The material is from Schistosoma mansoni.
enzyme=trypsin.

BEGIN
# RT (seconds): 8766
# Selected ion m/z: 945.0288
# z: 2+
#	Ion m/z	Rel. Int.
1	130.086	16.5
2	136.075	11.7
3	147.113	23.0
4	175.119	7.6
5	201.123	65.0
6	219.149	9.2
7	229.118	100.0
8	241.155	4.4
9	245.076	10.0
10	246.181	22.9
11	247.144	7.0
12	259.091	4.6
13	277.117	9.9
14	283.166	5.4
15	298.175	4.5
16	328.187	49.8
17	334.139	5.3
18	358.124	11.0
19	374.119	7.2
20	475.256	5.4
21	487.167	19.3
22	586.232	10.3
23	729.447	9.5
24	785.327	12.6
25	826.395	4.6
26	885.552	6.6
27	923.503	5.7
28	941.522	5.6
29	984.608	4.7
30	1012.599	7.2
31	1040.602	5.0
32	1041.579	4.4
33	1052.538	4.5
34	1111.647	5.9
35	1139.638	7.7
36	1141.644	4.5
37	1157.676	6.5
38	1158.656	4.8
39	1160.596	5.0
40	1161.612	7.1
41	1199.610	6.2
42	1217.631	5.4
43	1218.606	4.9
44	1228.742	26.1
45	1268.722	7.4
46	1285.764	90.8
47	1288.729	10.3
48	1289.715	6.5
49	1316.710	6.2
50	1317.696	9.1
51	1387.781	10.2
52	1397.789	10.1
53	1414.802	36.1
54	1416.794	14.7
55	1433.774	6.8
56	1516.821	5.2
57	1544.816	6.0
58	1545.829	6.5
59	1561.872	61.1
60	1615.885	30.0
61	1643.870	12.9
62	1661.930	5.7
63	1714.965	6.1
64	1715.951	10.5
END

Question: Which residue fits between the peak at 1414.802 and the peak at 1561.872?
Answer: The distance between the peaks is 147.070, which fits the residue mass of phenylalanine (F), 147.068.

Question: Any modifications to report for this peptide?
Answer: No, there is none to report.

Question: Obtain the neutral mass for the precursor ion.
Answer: Evaluating 2 × (m/z − 1.00728) gives 1888.043 Da.

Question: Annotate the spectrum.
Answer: [(130.086, "y1-NH3"), (147.113, "y1"), (201.123, "a2"), (219.149, "int VF-CO"), (229.118, "b2"), (246.181, "y2"), (247.144, "int VF"), (277.117, "int FE"), (298.175, "int PVT"), (328.187, "b3"), (334.139, "int FEG"), (475.256, "b4"), (729.447, "y7"), (885.552, "y8"), (984.608, "y9"), (1160.596, "b10"), (1228.742, "y11"), (1268.722, "y12-NH3"), (1285.764, "y12"), (1397.789, "y13-NH3"), (1414.802, "y13"), (1516.821, "a14"), (1544.816, "b14"), (1545.829, "b14 isotope"), (1561.872, "y14"), (1615.885, "a15"), (1643.870, "b15")]

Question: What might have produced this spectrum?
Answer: DLVFEGPFVRPVTSVVK
ID confidence: 99%

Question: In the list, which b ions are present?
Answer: b2, b3, b4, b10, b14 and b15.

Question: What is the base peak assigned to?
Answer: m/z 229.118 is assigned as b2, that is, the first 2 residues (DL), charge 1+.

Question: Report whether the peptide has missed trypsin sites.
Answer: Count: 0.